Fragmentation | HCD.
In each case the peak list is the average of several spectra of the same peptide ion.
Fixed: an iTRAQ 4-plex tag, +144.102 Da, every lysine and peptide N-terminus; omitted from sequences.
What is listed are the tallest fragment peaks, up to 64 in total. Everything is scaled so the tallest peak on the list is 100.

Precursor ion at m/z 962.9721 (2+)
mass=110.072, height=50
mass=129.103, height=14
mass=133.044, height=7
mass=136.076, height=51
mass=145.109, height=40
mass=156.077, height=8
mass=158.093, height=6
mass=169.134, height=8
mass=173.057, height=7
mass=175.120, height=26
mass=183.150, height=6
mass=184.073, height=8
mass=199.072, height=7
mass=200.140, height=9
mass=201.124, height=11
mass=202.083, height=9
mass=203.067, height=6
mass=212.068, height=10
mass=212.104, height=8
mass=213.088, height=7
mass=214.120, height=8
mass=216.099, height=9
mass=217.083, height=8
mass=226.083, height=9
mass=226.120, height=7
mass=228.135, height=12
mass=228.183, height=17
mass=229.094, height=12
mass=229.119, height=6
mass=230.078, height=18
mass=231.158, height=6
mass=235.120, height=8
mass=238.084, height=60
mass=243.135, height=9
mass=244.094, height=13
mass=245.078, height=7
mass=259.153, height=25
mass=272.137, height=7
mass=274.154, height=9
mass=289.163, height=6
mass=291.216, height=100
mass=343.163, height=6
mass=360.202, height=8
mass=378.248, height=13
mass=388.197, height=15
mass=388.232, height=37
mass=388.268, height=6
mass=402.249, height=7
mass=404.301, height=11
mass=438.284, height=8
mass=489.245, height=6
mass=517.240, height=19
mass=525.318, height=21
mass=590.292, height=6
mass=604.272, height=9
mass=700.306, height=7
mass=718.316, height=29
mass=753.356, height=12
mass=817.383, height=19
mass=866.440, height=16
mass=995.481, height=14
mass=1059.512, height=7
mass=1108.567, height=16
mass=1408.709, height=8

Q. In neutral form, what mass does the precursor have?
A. 1923.930 Da [(m/z − 1.00728) × 2].

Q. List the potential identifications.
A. NEESNVLEIYSDVNR (high)

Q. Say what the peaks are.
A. y1 at 175.120; y2 at 289.163; y3 at 388.232; y5 at 590.292; y6 at 753.356; y7 at 866.440; y8 at 995.481; y9 at 1108.567; y12 at 1408.709; b1 at 259.153; b2 at 388.197; b3 at 517.240; b4 at 604.272; b5 at 718.316; b6 at 817.383; b8 at 1059.512; y1-NH3 at 158.093; y2-NH3 at 272.137; b5-H2O at 700.306; a1 at 231.158; a2 at 360.202; a3 at 489.245; imm(Y) at 136.076; cleaved tag at 145.109

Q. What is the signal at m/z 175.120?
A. What appears at m/z 175.120 is y1, namely the last residue (R), charge 1+.

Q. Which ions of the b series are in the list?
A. b1, b2, b3, b4, b5, b6 and b8.

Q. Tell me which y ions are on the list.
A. y1, y2, y3, y5, y6, y7, y8, y9 and y12.